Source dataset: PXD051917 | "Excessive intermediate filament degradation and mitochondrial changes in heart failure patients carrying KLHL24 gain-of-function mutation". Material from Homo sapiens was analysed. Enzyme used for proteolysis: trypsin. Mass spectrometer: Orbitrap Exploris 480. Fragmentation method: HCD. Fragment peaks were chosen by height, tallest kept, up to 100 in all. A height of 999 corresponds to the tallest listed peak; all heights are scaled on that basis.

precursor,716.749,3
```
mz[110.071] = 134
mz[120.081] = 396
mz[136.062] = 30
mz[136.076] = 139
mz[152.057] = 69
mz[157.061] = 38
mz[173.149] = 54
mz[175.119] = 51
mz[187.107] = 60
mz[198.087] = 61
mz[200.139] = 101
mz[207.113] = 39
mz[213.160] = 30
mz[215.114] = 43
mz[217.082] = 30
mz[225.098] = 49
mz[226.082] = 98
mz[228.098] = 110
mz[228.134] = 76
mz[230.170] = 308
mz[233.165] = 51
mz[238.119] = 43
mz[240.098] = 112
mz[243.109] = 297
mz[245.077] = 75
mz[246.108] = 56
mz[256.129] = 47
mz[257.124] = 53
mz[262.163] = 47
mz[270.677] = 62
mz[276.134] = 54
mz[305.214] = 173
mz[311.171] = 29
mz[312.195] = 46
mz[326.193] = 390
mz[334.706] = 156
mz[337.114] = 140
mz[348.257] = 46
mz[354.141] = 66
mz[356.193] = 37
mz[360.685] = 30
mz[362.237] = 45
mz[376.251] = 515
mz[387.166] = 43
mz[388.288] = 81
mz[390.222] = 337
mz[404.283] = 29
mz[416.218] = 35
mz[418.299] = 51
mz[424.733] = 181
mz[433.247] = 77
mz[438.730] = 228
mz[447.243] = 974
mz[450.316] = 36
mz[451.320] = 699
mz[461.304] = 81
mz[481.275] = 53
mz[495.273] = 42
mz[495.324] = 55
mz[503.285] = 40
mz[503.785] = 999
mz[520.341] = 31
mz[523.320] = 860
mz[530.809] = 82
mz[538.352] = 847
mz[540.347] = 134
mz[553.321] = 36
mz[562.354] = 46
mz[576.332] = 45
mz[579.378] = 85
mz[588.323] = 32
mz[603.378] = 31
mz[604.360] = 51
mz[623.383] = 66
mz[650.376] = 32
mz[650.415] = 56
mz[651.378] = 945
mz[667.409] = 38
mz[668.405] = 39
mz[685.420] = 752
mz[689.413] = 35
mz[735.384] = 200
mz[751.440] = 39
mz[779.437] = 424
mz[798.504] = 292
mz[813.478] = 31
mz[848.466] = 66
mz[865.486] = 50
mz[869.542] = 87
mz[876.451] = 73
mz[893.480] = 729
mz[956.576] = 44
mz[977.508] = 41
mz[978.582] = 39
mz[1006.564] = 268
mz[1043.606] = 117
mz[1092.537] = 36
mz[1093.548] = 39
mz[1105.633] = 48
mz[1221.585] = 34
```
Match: (tmtpro)-AFQQNLVSSALFSK(tmtpro)
Est. probability: 99%
PTMs: a TMTpro tag on the N-terminus and a TMTpro tag on K14; Formula: C86[13C]14H160N20[15N]4O27; Calculated monoisotopic mass: 2147.2236 Da; Matched intensity: 55%; Backbone bonds with an ion: 13 of 13; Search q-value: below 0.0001; Observed mass: 2147.225 Da
Interpreted peaks:
F immonium	120.08
internal VS	187.11
internal NL-CO	200.14
internal LV	213.16
internal QN-CO	215.11
internal SSA-H2O	228.10
internal NL	228.13
internal QN	243.11
internal SSA	246.11
internal QQ	257.12
internal FQ	276.13
whole tag	305.21
a1+	348.26
internal QNL	356.19
b1+	376.25
y1+	451.32
a2+	495.32
y2-H2O+	520.34
b2+	523.32
y2+	538.35
a3+	623.38
b3+	651.38
y3-H2O+	667.41
y3+	685.42
a4+	751.44
b4+	779.44
y4+	798.50
a5+	865.49
y5+	869.54
b5-NH3+	876.45
b5+	893.48
y6+	956.58
b6+	1006.56
y7+	1043.61
b7+	1105.63